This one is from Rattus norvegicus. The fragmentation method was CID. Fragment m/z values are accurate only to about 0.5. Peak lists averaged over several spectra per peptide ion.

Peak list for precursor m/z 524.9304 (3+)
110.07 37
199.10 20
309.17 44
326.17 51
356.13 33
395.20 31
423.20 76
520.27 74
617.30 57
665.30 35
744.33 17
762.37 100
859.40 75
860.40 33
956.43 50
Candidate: MPPPPPPPPPEEYK
Match confidence: 99%
Elemental formula: C75H109N15O20S
Explained intensity: 88%
Backbone bonds with an ion: 7 of 13
Stretches of unproven order: M1-P3, P10-K14
Marked peaks: b6++ or b3-NH3 309.17, b3 326.17, a4 395.20, b4 423.20, b5 520.27, b6 617.30, y5 665.30, y6-H2O 744.33, y6 762.37, y7 859.40, y7 13C 860.40, y8 956.43